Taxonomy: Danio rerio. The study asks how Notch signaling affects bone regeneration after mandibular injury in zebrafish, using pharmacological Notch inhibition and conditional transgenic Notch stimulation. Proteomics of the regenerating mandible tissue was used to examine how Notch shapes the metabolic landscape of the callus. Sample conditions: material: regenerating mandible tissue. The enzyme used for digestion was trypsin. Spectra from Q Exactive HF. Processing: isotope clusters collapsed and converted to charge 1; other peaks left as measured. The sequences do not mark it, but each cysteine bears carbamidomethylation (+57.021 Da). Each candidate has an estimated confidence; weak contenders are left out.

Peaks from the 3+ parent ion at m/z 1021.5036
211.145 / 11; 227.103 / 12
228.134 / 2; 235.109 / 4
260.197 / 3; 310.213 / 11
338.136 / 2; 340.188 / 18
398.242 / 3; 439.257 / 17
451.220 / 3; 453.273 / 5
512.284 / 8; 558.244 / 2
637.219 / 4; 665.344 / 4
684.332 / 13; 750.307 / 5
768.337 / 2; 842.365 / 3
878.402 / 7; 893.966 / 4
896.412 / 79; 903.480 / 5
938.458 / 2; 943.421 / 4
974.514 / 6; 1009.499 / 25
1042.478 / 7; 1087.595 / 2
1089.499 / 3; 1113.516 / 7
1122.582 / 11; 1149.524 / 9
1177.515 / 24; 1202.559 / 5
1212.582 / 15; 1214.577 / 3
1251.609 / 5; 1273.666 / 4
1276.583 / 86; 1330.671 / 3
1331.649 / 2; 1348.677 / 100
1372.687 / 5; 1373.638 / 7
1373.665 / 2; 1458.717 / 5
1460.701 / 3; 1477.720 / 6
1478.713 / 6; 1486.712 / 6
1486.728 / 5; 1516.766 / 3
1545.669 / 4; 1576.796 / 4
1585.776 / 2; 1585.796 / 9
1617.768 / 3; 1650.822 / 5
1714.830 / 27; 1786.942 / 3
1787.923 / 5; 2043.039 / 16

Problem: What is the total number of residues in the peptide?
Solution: Length: 27 residues.

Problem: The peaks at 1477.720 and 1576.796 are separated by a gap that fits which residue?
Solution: Measured gap 99.076 versus residue mass 99.068: a match to valine (V).

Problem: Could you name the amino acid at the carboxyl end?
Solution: K, that is, lysine.

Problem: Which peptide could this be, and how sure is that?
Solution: YASICQM(ox)HGIVPIVEPEILPDGDHDLK
Conf.: high, 98%
Runners-up: none

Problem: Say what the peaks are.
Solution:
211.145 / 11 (int PI); 227.103 / 12 (int EP)
228.134 / 2 (?); 235.109 / 4 (b2)
260.197 / 3 (y2); 310.213 / 11 (int IVP)
338.136 / 2 (?); 340.188 / 18 (int PEI)
398.242 / 3 (?); 439.257 / 17 (int PIVE)
451.220 / 3 (?); 453.273 / 5 (int PEIL)
512.284 / 8 (y4); 558.244 / 2 (?)
637.219 / 4 (int PDGDHD); 665.344 / 4 (?)
684.332 / 13 (y6); 750.307 / 5 (?)
768.337 / 2 (?); 842.365 / 3 (?)
878.402 / 7 (y8-H2O); 893.966 / 4 (y16²⁺)
896.412 / 79 (y8); 903.480 / 5 (?)
938.458 / 2 (?); 943.421 / 4 (?)
974.514 / 6 (?); 1009.499 / 25 (y9)
1042.478 / 7 (?); 1087.595 / 2 (?)
1089.499 / 3 (?); 1113.516 / 7 (b10-CH4SO)
1122.582 / 11 (y10); 1149.524 / 9 (a10)
1177.515 / 24 (b10); 1202.559 / 5 (?)
1212.582 / 15 (b11-CH4SO); 1214.577 / 3 (?)
1251.609 / 5 (?); 1273.666 / 4 (?)
1276.583 / 86 (b11); 1330.671 / 3 (y12-H2O)
1331.649 / 2 (y12-NH3); 1348.677 / 100 (y12)
1372.687 / 5 (?); 1373.638 / 7 (b12)
1373.665 / 2 (?); 1458.717 / 5 (a13)
1460.701 / 3 (y13-NH3); 1477.720 / 6 (y13)
1478.713 / 6 (y13+i); 1486.712 / 6 (b13)
1486.728 / 5 (?); 1516.766 / 3 (?)
1545.669 / 4 (?); 1576.796 / 4 (y14)
1585.776 / 2 (?); 1585.796 / 9 (b14)
1617.768 / 3 (?); 1650.822 / 5 (?)
1714.830 / 27 (b15); 1786.942 / 3 (y16)
1787.923 / 5 (?); 2043.039 / 16 (?)

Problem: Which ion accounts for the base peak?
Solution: The ion y12 accounts for m/z 1348.677: the last 12 residues (PEILPDGDHDLK), charge 1+.